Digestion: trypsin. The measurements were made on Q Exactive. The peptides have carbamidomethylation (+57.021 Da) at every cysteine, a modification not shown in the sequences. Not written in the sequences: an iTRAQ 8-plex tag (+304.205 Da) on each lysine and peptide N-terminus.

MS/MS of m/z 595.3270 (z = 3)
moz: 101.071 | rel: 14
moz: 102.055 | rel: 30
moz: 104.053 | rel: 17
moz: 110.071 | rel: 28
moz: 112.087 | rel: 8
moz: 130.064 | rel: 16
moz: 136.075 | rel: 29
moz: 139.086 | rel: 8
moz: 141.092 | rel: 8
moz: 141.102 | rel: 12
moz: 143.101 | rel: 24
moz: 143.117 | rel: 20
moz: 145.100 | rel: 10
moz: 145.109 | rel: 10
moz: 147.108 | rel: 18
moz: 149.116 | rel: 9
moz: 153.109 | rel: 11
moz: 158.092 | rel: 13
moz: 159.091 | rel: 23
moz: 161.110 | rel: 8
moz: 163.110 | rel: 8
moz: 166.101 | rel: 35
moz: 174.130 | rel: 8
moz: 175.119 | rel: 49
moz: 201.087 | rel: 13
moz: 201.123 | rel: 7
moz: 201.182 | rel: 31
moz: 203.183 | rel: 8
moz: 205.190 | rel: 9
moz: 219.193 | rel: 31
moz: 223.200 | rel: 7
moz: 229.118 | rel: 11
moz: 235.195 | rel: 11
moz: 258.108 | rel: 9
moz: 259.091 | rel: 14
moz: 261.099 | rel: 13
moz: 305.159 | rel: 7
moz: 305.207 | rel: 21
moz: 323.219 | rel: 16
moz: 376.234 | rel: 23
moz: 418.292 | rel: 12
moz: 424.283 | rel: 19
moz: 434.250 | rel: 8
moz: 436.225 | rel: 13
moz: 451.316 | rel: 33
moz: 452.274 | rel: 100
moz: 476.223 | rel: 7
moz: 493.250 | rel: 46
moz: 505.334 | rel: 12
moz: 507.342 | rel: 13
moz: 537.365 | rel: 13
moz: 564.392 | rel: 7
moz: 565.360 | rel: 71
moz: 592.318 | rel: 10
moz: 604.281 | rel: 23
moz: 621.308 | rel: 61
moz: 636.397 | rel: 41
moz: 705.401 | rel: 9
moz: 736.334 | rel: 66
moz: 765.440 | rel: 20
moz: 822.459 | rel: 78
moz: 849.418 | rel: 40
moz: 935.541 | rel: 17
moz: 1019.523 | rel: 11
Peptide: FIAEGIIDQGGGFR
Estimated probability: 99%
Theoretical neutral mass: 1782.9571 Da; Error: +1.1 ppm; Bond coverage: 11 of 13; Observed mass: 1782.959 Da; Residues whose order the peaks leave open: G11-F13
Marked peaks:
moz: 101.071 | rel: 14 | annotation: immonium Q
moz: 102.055 | rel: 30 | annotation: immonium E
moz: 104.053 | rel: 17 | annotation: ?
moz: 110.071 | rel: 28 | annotation: ?
moz: 112.087 | rel: 8 | annotation: immonium R-17
moz: 130.064 | rel: 16 | annotation: ?
moz: 136.075 | rel: 29 | annotation: ?
moz: 139.086 | rel: 8 | annotation: ?
moz: 141.092 | rel: 8 | annotation: ?
moz: 141.102 | rel: 12 | annotation: ?
moz: 143.101 | rel: 24 | annotation: ?
moz: 143.117 | rel: 20 | annotation: ?
moz: 145.100 | rel: 10 | annotation: ?
moz: 145.109 | rel: 10 | annotation: ?
moz: 147.108 | rel: 18 | annotation: ?
moz: 149.116 | rel: 9 | annotation: ?
moz: 153.109 | rel: 11 | annotation: ?
moz: 158.092 | rel: 13 | annotation: y1-17
moz: 159.091 | rel: 23 | annotation: ?
moz: 161.110 | rel: 8 | annotation: ?
moz: 163.110 | rel: 8 | annotation: ?
moz: 166.101 | rel: 35 | annotation: ?
moz: 174.130 | rel: 8 | annotation: ?
moz: 175.119 | rel: 49 | annotation: y1
moz: 201.087 | rel: 13 | annotation: internal-AE
moz: 201.123 | rel: 7 | annotation: internal-ID-28
moz: 201.182 | rel: 31 | annotation: ?
moz: 203.183 | rel: 8 | annotation: ?
moz: 205.190 | rel: 9 | annotation: ?
moz: 219.193 | rel: 31 | annotation: ?
moz: 223.200 | rel: 7 | annotation: ?
moz: 229.118 | rel: 11 | annotation: internal-ID
moz: 235.195 | rel: 11 | annotation: ?
moz: 258.108 | rel: 9 | annotation: internal-AEG
moz: 259.091 | rel: 14 | annotation: ?
moz: 261.099 | rel: 13 | annotation: ?
moz: 305.159 | rel: 7 | annotation: y2-17
moz: 305.207 | rel: 21 | annotation: ?
moz: 323.219 | rel: 16 | annotation: ?
moz: 376.234 | rel: 23 | annotation: ?
moz: 418.292 | rel: 12 | annotation: ?
moz: 424.283 | rel: 19 | annotation: a1
moz: 434.250 | rel: 8 | annotation: ?
moz: 436.225 | rel: 13 | annotation: y4
moz: 451.316 | rel: 33 | annotation: ?
moz: 452.274 | rel: 100 | annotation: b1
moz: 476.223 | rel: 7 | annotation: y5-17
moz: 493.250 | rel: 46 | annotation: y5
moz: 505.334 | rel: 12 | annotation: ?
moz: 507.342 | rel: 13 | annotation: ?
moz: 537.365 | rel: 13 | annotation: a2
moz: 564.392 | rel: 7 | annotation: ?
moz: 565.360 | rel: 71 | annotation: b2
moz: 592.318 | rel: 10 | annotation: ?
moz: 604.281 | rel: 23 | annotation: y6-17
moz: 621.308 | rel: 61 | annotation: y6
moz: 636.397 | rel: 41 | annotation: b3
moz: 705.401 | rel: 9 | annotation: ?
moz: 736.334 | rel: 66 | annotation: y7
moz: 765.440 | rel: 20 | annotation: b4
moz: 822.459 | rel: 78 | annotation: b5
moz: 849.418 | rel: 40 | annotation: y8
moz: 935.541 | rel: 17 | annotation: b6
moz: 1019.523 | rel: 11 | annotation: y10